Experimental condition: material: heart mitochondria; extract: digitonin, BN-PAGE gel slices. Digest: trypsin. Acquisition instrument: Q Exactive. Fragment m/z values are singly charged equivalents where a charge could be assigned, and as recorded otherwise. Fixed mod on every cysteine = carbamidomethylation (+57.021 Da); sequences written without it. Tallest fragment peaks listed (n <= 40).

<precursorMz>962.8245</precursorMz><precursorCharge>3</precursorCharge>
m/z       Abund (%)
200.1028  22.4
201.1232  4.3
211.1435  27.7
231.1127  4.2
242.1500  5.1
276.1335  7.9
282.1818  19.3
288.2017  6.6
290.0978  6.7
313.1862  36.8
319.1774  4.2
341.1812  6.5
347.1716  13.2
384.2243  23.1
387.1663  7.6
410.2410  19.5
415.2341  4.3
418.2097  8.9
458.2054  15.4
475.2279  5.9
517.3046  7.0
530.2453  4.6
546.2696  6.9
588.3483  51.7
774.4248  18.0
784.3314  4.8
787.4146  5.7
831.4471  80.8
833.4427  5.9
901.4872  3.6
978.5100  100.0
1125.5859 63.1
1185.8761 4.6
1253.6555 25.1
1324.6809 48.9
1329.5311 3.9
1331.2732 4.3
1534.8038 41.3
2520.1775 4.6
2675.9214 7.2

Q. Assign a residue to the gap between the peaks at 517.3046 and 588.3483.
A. The gap equals 71.0437 and corresponds to alanine (A), which has a residue mass of 71.0371.

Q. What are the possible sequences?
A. AIQAFGAAGLSSDYPLAQFFGWAQTLR
P(correct): 0.98

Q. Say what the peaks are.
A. 200.1028 QA internal | 201.1232 LS internal | 211.1435 PL internal | 242.1500 IQ internal | 276.1335 QF internal | 282.1818 PLA internal | 288.2017 y2 | 290.0978 SSD internal | 313.1862 b3 | 347.1716 QAF internal | 384.2243 b4 | 410.2410 PLAQ internal | 517.3046 y4 | 588.3483 y5 | 774.4248 y6 | 787.4146 b9 | 831.4471 y7 | 978.5100 y8 | 1125.5859 y9 | 1253.6555 y10 | 1324.6809 y11 | 1534.8038 y13

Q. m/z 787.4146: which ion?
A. Identity of m/z 787.4146: b9 - the first 9 residues (AIQAFGAAG), charge 1+.

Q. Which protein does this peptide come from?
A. Acyl-Coenzyme A dehydrogenase family, member 12 (Acad12, D3Z7X0), residues 502 to 528.

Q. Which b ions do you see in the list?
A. b3, b4 and b9.